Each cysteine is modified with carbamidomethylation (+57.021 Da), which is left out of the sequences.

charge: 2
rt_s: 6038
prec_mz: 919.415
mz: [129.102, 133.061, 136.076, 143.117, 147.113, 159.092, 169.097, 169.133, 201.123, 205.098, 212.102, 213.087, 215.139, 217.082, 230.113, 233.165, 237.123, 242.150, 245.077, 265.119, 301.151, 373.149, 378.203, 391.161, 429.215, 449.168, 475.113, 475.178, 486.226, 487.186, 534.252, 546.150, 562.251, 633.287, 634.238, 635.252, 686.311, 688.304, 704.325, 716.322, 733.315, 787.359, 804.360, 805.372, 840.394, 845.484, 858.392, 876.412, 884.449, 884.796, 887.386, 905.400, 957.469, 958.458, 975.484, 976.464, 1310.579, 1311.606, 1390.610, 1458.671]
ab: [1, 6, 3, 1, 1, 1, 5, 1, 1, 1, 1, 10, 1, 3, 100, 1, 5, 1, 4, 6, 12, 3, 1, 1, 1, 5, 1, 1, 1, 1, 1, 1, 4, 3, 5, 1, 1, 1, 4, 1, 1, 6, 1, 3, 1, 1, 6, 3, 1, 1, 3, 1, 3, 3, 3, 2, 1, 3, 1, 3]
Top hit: DEFGLAATAVGDEGGFAPN
Confidence: near certain, 99%
Lower-ranked matches: none
Calculated monoisotopic mass: 1836.8166 Da
Cleavages seen: 12 of 18
Peptide ends: one end was not made by the enzyme
Order not shown by the fragments: D1-E2, F3-G4, G11-G15
Ion assignments:
y2 230.113
y3 301.151
y2-NH3 213.087
y1 133.061
b9-H2O 858.392
b8-H2O 787.359
b4 449.168
AP internal 169.097
b5 562.251
b7 704.325
b2 245.077
b6 633.287
b8 805.372
b9 876.412
b10-H2O 957.469
a2 217.082
b10 975.484
GLA internal 242.150
y2-H2O 212.102
b15 1390.610
EGGF internal 391.161
FG internal 205.098
b7-H2O 686.311

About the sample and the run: The specimen is from Giardia lamblia ATCC 50803. Proteins were subjected to digestion with trypsin. Instrument: Q Exactive Plus, HCD.